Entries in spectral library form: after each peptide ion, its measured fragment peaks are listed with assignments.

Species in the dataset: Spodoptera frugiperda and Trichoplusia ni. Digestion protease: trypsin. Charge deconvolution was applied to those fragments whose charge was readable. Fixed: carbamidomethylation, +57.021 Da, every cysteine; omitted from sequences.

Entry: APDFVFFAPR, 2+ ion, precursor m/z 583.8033
110.072 94
120.081 41 Imm-F
129.066 12
129.102 46
130.086 27
136.076 9
141.066 8
141.102 37 a2
147.113 32
158.092 14 y1-NH3
169.097 17 b2
173.129 17
175.119 21 y1
183.113 15
183.149 9
185.092 15
186.087 12
197.129 57
199.181 8
201.124 17
209.104 25
209.140 18
213.087 67
225.123 9
228.134 16
230.150 18
235.107 10
237.135 16
240.098 8
248.161 48
255.145 36 y2-NH3
263.103 13
272.172 17 y2
280.140 21
284.124 37 b3
296.197 9
326.179 11 y3-NH3
343.204 12
360.158 45 internal-PDF
361.244 11
366.188 13
377.156 15
394.181 24
403.197 18
463.193 16
474.329 15
490.280 33 y4
493.251 13
560.272 8
637.345 100 y5
665.345 18
673.355 13
736.414 50 y6
740.373 9
780.371 19
851.407 21
883.482 51 y7
910.480 10
920.510 35
939.430 16
998.510 61 y8
1019.578 25
1052.518 22
1156.636 21
Assignment confidence: 0.99

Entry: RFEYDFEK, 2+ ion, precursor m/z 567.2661
110.072 29
120.081 59 Imm-F
126.055 4
129.066 7
129.102 51 y1-H2O
130.086 47 y1-NH3
136.076 21 Imm-Y
143.118 10
147.077 9
147.113 47 y1
154.050 4
157.109 4
157.134 12
158.092 6
159.093 3
171.077 4
171.113 6
175.072 6
175.119 11
183.056 4
185.129 7
185.165 4
186.087 6
189.087 12
193.097 4
199.181 4
201.124 9
202.082 4
203.103 7
209.106 4
216.098 3
217.082 9
229.118 5
240.135 7
249.123 5 internal-FE-CO
258.146 23 y2-H2O
261.156 7
276.155 8 y2
277.118 6 internal-FE
279.097 5 internal-YD
300.156 8
326.207 5
333.193 3
357.250 6
387.201 3
416.198 3 b3-NH3
423.225 8 y3
433.220 14 b3
434.166 5
454.303 31
508.250 6
596.284 9 b4
613.304 4
639.324 8
694.282 16 b5-NH3
711.309 100 b5
759.398 4
830.374 5
858.377 19 b6
942.400 4
959.426 23 a7
987.420 16 b7
1005.436 4
1133.522 15 precursor
Assignment confidence: 0.99

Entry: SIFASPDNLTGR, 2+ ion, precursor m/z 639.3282
110.072 14
120.081 75 Imm-F
128.107 3
129.103 8
130.087 5
133.043 9
136.076 21
147.113 8
158.092 3 y1-NH3
159.077 5 internal-AS
169.134 10
171.113 6
173.129 100 a2
175.119 13 y1
181.096 4
183.113 3 b2-H2O
185.165 6
191.118 18 internal-FA-CO
197.129 4 internal-LT-H2O
201.124 50 b2
213.087 4 internal-PD
215.139 9 internal-LT
218.060 7
219.113 23 internal-FA
229.118 4
232.141 5 y2
233.132 17
243.133 6
256.130 4 internal-ASP
261.126 6
262.151 5
288.133 4 internal-FAS-H2O
290.081 6
303.172 7
306.145 10 internal-FAS
327.130 6 internal-PDN
331.150 4
333.188 9 y3
347.102 7
348.192 18 b3
357.156 3
360.192 4
389.149 4
421.216 3 y8-H2O 2+
424.191 3
446.271 5 y4
529.311 4
543.291 3 y5-NH3
560.316 41 y5
593.314 3
628.380 7
675.346 11 y6
692.377 4
755.369 5 y7-NH3
772.395 83 y7
842.403 3 y8-NH3
854.426 4
859.427 54 y8
912.452 3 y9-H2O
930.463 35 y9
971.517 5
986.567 4
1017.490 4
1077.533 35 y10
Assignment confidence: 0.99

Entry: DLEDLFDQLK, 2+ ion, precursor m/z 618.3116
110.071 16
111.043 5
120.081 87 Imm-F
129.103 41 y1-H2O
130.086 25 y1-NH3
131.071 4
133.086 68
136.076 25
137.060 4
145.097 17
146.060 27
146.081 3
147.113 43 y1
155.070 4
157.133 6
159.092 3
173.128 4
174.055 19
175.119 21
177.112 6
183.056 6
183.112 4
187.109 5
187.145 5
193.065 27
197.129 4
201.123 100 a2
202.083 4
215.139 4
216.098 4
217.082 4
219.081 19
221.129 3
229.117 28 b2
233.059 11
233.165 6
243.077 4
244.091 3
260.197 18 y2
263.107 25
271.072 5
277.085 6
307.134 21
321.114 5
330.309 3
340.132 6
351.160 12
365.137 5
368.201 16
376.190 4
386.211 4
391.159 4 internal-FDQ
395.188 17
400.203 5
483.235 5
503.285 6 y4
511.226 4
529.257 4
567.265 3
574.354 5
650.350 6 y5
763.425 4 y6
878.449 5 y7
890.402 3
Assignment confidence: 0.99

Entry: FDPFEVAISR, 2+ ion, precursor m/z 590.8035
112.087 1 Imm-R-NH3
115.087 1
120.081 66 Imm-F
146.096 2
158.092 3 y1-NH3
175.087 2
175.119 14 y1
185.092 4 internal-DP-CO
185.128 1 internal-AI
190.086 1
191.118 6
201.123 2 internal-IS
213.087 3 internal-DP
217.099 21
217.133 75
229.118 1 internal-EV
235.107 21 a2
245.128 43 y2-NH3
249.123 3 internal-FE-CO
262.151 10 y2
263.103 13 b2
277.118 9 internal-FE
282.145 1 internal-EVA-H2O
300.155 3 internal-EVA
342.145 2 b3-H2O
346.176 2
358.209 3 y3-NH3
360.155 4 b3
365.149 1
374.172 34 internal-PFE
375.235 12 y3
429.247 2 y4-NH3
445.253 2
446.272 42 y4
447.222 2 internal-FEVA
473.240 6 internal-PFEV
489.198 2 internal-DPFE
516.284 2
544.276 5 internal-PFEVA
545.341 59 y5
656.368 12 y6-H2O
674.382 100 y6
785.427 1
803.441 2 y7-H2O
804.432 2 y7-NH3
821.450 85 y7
831.435 1
900.489 1
900.495 2 y8-H2O
901.486 2
918.503 83 y8
1033.529 4 y9
Assignment confidence: 0.99